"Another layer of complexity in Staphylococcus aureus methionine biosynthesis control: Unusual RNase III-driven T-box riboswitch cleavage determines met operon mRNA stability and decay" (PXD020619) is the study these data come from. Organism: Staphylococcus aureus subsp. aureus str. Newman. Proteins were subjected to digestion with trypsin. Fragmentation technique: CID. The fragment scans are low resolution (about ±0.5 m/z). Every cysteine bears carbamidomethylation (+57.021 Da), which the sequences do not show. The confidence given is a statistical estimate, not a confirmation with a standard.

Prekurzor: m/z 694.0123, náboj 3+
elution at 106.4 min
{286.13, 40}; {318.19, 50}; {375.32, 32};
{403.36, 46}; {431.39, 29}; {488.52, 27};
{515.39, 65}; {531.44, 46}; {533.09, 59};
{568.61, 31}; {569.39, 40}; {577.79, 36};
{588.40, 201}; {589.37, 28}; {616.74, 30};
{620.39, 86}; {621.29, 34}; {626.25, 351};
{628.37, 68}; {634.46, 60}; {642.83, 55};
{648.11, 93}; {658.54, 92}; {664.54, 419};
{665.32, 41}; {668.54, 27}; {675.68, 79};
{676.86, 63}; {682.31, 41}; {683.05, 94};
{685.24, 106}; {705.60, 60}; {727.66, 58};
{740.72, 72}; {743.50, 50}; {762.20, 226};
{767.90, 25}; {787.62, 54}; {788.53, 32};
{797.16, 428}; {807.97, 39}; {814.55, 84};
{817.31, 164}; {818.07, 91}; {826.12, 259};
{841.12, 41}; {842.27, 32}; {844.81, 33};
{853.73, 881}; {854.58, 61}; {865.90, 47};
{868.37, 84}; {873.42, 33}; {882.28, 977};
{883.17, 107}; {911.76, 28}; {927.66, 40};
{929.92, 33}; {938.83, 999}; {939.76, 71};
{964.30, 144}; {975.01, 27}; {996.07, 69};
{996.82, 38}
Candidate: YLK(+8)DHHFDNVSDIIGLDA (prob. 99%)
Mods: a heavy SILAC label on K3
Monoisotopic mass: 2079.0153 Da
Bonds covered: 6 of 17
Organism: Staphylococcus aureus
Precursor neutral mass: 2079.015 Da
Order taken from the database: Y1-S11, D12-I13
Matched peaks: 318.19 is y3, 375.32 is y4, 588.40 is b15^3, 626.25 is b16^3, 664.54 is b17^3, 683.05 is b11^2, 797.16 is b13^2, 853.73 is b14^2, 882.28 is b15^2, 938.83 is b16^2, 996.07 is b17^2